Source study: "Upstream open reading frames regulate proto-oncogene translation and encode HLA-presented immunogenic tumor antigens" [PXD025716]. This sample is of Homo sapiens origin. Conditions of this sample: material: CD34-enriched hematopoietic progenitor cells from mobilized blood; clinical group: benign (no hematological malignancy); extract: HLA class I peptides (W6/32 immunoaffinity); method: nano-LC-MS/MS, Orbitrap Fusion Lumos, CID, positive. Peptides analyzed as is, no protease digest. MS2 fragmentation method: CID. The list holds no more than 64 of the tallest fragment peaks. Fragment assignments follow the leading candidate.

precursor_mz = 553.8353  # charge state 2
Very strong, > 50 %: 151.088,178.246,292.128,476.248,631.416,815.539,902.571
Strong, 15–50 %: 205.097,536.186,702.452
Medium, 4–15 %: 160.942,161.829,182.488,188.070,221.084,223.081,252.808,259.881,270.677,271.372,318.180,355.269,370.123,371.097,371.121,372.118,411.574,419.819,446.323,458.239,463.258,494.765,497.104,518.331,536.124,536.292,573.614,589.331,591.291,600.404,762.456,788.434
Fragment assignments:
* 205.10 = y1 +W
* 292.13 = y2 +S
* 476.25 = y4 +AL
* 589.33 = y5 +I
* 355.27 = b3 +KLL
* 518.33 = b4 +Y
* 631.42 = b5 +I
* 702.45 = b6 +A
* 815.54 = b7 +L
* 902.57 = b8 +S
* 458.24 = y4-18
Candidate peptides:
- KLLYIALSW (0.99)
Modifications: none
Molecular formula: C56H87N11O12
Backbone bonds with an ion: 6 of 8
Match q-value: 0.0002
Protein match: Zinc finger MYM-type protein 1 (ZMYM1, Q5SVZ6)
Taxon: Homo sapiens